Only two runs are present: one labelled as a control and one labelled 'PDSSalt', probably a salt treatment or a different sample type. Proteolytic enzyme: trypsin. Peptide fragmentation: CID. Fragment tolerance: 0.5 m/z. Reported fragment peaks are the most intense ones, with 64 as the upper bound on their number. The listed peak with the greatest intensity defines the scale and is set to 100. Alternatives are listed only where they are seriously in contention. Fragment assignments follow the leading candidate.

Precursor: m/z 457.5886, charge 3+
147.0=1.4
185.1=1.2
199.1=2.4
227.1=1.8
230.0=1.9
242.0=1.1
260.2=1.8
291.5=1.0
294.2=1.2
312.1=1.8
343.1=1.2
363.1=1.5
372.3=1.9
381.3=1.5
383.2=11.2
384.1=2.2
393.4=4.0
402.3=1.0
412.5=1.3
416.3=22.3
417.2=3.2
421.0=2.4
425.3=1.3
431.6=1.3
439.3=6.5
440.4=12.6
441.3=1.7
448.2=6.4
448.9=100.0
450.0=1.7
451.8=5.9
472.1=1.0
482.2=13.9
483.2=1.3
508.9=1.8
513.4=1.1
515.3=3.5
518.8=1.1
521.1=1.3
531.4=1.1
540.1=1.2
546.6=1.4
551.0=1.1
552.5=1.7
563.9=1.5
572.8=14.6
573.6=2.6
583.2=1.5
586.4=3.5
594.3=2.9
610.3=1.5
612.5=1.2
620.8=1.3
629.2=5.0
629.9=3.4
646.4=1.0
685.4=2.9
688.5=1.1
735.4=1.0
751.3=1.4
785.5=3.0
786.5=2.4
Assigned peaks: 572.8 = y_11++, 421.0 = b_8++, 199.1 = a_2
Sequence: LLKPSADDEAALK
Confidence: very high
Formula: C60H103N15O21
Theoretical neutral mass: 1369.7453 Da
Share of listed intensity explained: 7%
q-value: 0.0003
Observed mass: 1369.744 Da
Stretches of unproven order: K3-D8, E9-K13